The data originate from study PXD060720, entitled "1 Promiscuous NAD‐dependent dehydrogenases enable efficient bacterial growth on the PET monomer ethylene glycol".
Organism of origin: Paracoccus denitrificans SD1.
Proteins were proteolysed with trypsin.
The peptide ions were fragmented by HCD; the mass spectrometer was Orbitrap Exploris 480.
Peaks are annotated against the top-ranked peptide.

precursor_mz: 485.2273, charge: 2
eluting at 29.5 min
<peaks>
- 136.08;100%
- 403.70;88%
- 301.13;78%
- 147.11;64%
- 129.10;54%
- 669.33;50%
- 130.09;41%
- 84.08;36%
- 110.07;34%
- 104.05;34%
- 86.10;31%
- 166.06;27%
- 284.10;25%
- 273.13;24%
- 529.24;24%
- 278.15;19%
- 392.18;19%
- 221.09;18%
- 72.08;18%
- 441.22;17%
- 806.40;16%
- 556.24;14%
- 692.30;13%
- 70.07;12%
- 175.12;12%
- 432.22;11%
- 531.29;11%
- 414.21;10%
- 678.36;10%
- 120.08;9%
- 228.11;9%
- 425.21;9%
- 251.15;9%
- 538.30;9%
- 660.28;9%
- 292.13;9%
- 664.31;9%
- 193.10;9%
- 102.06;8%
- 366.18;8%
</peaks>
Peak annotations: 84.08 (imm. K-NH3), 86.10 (imm. L/I), 104.05 (imm. M), 110.07 (imm. H), 129.10 (y1-H2O), 130.09 (y1-NH3), 136.08 (imm. Y), 147.11 (y1), 251.15 (int. HL), 273.13 (a2), 278.15 (y2), 301.13 (b2), 366.18 (int. HLD), 392.18 (int. LDY), 403.70 (y6²⁺), 414.21 (b3), 441.22 (y3), 529.24 (b4), 556.24 (y4), 664.31 (a5), 669.33 (y5), 692.30 (b5)
ID: YHLDYMK
Estimated probability: 99%
Close rivals: none close
Modifications: none
Formula: C45H64N10O12S
Precursor mass error: -2.6 ppm
Cleavages seen: 6 of 6
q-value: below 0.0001
Protein: Glutathione S-transferase, N-terminal domain (Pden_2289, A1B4D6)
Location: 169-175
Taxon: Paracoccus denitrificans
Neutral mass: 968.440 Da